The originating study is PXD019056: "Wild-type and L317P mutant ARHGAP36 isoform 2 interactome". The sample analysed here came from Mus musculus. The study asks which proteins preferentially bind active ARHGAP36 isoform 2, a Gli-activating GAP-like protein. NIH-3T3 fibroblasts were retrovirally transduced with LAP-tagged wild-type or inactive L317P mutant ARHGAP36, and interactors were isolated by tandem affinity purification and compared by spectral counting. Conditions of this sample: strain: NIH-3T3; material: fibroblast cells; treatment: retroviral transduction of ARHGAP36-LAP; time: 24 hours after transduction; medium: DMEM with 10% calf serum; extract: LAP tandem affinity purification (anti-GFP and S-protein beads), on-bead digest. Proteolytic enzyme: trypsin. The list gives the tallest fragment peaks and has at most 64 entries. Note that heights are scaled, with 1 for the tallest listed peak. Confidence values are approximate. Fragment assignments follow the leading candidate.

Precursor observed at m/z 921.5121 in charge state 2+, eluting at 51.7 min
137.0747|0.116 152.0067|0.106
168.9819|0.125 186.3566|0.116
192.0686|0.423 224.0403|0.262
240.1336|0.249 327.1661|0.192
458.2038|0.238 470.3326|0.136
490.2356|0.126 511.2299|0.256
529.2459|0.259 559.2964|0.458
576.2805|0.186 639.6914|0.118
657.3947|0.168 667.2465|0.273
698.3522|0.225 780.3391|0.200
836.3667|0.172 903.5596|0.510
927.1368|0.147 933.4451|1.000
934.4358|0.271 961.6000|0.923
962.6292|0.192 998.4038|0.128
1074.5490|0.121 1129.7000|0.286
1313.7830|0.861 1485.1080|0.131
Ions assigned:
y4 470.3326
y9 961.6000
y11 +PA 1129.7000
y13 +PS 1313.7830
y13^2 657.3947
b5 458.2038
b6 +A 529.2459
b6-H2O 511.2299
int PAA 240.1336
int ASPA 327.1661
Possible sequences:
#1 MASPAAPSPAPPPISPIIK, probability 90%
Calculated monoisotopic mass: 1841.0121 Da; Intensity explained: 40%; Bonds covered: 5 of 18; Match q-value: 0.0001; Protein match: Cdc42 effector protein 1 (Cdc42ep1, Q91W92); Taxon: Mus musculus; Measured neutral mass: 1841.010 Da; Order not shown by the fragments: M1-A5, P7-S8, P9-A10, P11-S15, P16-K19